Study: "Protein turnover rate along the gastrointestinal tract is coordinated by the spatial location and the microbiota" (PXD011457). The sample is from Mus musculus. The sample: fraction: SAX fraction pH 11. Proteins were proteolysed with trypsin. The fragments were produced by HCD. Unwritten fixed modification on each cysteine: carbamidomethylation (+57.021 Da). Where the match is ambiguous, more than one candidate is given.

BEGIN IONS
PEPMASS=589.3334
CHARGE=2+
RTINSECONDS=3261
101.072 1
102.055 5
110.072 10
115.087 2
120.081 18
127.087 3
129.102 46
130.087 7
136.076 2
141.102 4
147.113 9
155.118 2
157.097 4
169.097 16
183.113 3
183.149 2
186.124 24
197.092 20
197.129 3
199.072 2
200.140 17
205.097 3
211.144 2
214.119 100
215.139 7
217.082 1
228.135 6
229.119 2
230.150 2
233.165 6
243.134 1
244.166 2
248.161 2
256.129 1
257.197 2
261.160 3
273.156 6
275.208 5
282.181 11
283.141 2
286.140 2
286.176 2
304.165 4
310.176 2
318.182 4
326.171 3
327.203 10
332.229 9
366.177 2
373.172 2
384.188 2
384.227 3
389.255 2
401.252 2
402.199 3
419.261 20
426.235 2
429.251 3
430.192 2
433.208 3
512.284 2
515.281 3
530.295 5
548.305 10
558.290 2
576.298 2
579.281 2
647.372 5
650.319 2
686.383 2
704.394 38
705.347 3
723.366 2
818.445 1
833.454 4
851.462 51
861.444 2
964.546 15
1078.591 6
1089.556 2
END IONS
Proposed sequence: VNIFGVESGKK
Confidence: 99%
Modifications: none
Monoisotopic mass: 1176.6503 Da
Explained intensity: 80%
Species: Mus musculus
Measured neutral mass: 1176.652 Da
Residues the ladder does not order: none
Peaks accounted for: E immonium = 102.06, F immonium = 120.08, y1-H2O = 129.10, y1-NH3 = 130.09, y1 = 147.11, int(GV) = 157.10, a2 = 186.12, b2-NH3 = 197.09, int(ES-H2O) = 199.07, int(NI-CO) = 200.14, int(FG) = 205.10, b2 = 214.12, int(ES) = 217.08, int(NI) = 228.14, int(VE) = 229.12, int(IF-CO) = 233.17, y2-H2O = 257.20, int(IF) = 261.16, int(SGK) = 273.16, y2 = 275.21, int(GVE) = 286.14, int(FGV) = 304.17, b3-NH3 = 310.18, int(IFG) = 318.18, b3 = 327.20, y3 = 332.23, int(GVES) = 373.17, y4-H2O = 401.25, int(ESGK) = 402.20, y4 = 419.26, y8²⁺ = 426.24, int(FGVE) = 433.21, y5-H2O = 530.30, y5 = 548.31, y6 = 647.37, y7-H2O = 686.38, y7 = 704.39, y8-H2O = 833.45, y8 = 851.46, y9 = 964.55, y10 = 1078.59